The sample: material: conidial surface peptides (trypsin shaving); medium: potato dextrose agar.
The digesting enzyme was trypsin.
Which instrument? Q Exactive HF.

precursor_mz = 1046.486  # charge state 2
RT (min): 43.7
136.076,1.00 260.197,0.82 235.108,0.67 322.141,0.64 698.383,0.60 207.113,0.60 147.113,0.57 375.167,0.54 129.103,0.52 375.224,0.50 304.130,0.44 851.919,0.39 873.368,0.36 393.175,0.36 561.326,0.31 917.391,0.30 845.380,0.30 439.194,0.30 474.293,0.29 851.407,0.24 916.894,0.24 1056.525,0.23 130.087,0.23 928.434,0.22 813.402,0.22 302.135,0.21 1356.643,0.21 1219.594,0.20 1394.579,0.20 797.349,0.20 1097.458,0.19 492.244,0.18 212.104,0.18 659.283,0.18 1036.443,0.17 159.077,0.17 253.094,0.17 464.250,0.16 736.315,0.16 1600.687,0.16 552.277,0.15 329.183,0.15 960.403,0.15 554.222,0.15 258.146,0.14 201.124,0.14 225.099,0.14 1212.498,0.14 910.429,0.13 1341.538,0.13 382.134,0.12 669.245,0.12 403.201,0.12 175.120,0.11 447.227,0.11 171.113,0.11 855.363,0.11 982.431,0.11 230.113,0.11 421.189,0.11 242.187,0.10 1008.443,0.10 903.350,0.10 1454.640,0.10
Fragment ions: 147.113: y1 +K | 260.197: y2 +I | 375.224: y3 +D | 474.293: y4 +V | 561.326: y5 +S | 698.383: y6 +H | 813.402: y7 +D | 928.434: y8 +D | 1056.525: y9 +K | 1219.594: y10 +Y | 1356.643: y11 +H | 235.108: b2 +YA | 322.141: b3 +S | 393.175: b4 +A | 492.244: b5 +V | 736.315: b7 +ED | 873.368: b8 +H | 1036.443: b9 +Y | 1394.579: b12 +KDD | 916.894: b16++ | 129.103: y1-H2O | 130.087: y1-NH3 | 242.187: y2-H2O | 910.429: y8-H2O | 1454.640: y12-NH3 | 304.130: b3-H2O | 375.167: b4-H2O | 855.363: b8-H2O | 1600.687: b14-H2O | 207.113: a2 | 464.250: a5 | 845.380: a8 | 1008.443: a9 | 159.077: int. AS | 171.113: int. AV | 212.104: int. ASA-H2O | 225.099: int. HS | 230.113: int. ASA | 253.094: int. DH | 258.146: int. SAV | 302.135: int. SVD | 329.183: int. ASAV | 382.134: int. EDH | 439.194: int. DHSV | 136.076: immonium Y | 917.391: b16++ isotope
Proposed sequence: YASAVEDHYKDDHSVDIK
Probability correct: 99%
Modified residues: none | Chemical formula: C91H134N24O33 | Theoretical neutral mass: 2090.9545 Da | Bonds covered: 15 of 17 | Neutral mass: 2090.957 Da | Residues whose order the peaks leave open: Y1-A2, E6-D7